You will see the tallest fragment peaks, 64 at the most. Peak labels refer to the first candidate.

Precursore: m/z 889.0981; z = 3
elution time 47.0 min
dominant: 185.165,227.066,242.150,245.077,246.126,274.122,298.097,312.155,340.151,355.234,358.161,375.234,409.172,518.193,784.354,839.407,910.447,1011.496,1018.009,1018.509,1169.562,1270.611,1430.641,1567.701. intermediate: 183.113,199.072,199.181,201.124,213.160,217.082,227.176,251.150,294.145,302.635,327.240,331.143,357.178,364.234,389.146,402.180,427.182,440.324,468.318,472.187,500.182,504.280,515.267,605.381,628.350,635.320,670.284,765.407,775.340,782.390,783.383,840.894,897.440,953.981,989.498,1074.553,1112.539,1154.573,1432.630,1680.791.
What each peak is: y3 at 375.234 | y4 at 504.280 | y5 at 635.320 | y6 at 782.390 | y7 at 839.407 | y8 at 910.447 | y9 at 1011.496 | y10 at 1112.539 | y11 at 1169.562 | y12 at 1270.611 | y13 at 1430.641 | y14 at 1567.701 | y14++ at 784.354 | y15 at 1680.791 | y15++ at 840.894 | y16++ at 897.440 | y17++ at 953.981 | y18++ at 989.498 | y19++ at 1018.009 | y20++ at 1074.553 | y21++ at 1154.573 | b2 at 245.077 | b3 at 358.161 | b4 at 518.193 | b2-H2O at 227.066 | b3-H2O at 340.151 | b4-H2O at 500.182 | b6-H2O at 670.284 | a2 at 217.082 | int SL-H2O at 183.113 | int IL-CO at 199.181 | int SL at 201.124 | int IL at 227.176 | int LGA at 242.150 | int IC[Carbamidomethyl]-CO at 246.126 | int IH at 251.150 | int IC[Carbamidomethyl] at 274.122 | int HC[Carbamidomethyl] at 298.097 | int C[Carbamidomethyl]LG at 331.143 | int LGAI at 355.234 | int LIH at 364.234 | int C[Carbamidomethyl]LGA at 402.180 | y19++ 13C at 1018.509
Peptide matches:
1. EDIC[Carbamidomethyl]LGAILIHC[Carbamidomethyl]TGTTAGFMESLR	almost certain, 99%
Modified residues: carbamidomethylation on C4 and carbamidomethylation on C12 | Monoisotopic mass: 2664.2710 Da | Error: +0.6 ppm | Share of listed intensity explained: 79% | Cleavages seen: 20 of 23 | Measured neutral mass: 2664.272 Da | Residues the ladder does not order: E1-D2, S22-R24

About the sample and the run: This one is from Echinococcus multilocularis. Sample conditions: material: metacestode vesicle tissue; method: nanoLC C18, Q Exactive, data-dependent label-free. Protease for the digest: trypsin. Fragmentation mode: HCD.